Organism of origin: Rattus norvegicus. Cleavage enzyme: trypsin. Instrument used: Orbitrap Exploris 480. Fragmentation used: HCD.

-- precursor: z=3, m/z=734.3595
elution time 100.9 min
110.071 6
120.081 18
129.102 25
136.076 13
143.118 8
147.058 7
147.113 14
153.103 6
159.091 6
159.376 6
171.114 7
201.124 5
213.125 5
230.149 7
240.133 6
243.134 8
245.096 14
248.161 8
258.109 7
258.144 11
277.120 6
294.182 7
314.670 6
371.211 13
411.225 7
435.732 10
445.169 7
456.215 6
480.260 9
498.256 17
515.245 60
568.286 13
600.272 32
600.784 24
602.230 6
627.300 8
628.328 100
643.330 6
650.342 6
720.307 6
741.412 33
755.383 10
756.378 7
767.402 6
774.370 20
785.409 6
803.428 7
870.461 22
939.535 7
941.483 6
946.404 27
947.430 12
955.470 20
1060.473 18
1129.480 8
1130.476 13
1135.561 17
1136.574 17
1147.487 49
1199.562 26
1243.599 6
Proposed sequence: [Carbamidomethyl]-VTEQLIEAISNGDFESYTK, probability 0.70
Observed mass: 2200.057 Da
Matched peaks:
y1: 147.113
y2: 248.161
y3: 411.225
y4: 498.256
y5: 627.300
y6: 774.370
y8: 946.404
y9: 1060.473
y10: 1147.487
b2: 258.144
b4: 515.245
b5: 628.328
b6: 741.412
b7: 870.461
b8: 941.483
y10-H2O: 1129.480
y10-NH3: 1130.476
b2-H2O: 240.133
a1: 129.102
a2: 230.149
int. IS: 201.124
int. IE: 243.134
int. EQ: 258.109
int. FE: 277.120
Imm-F: 120.081
Imm-Y: 136.076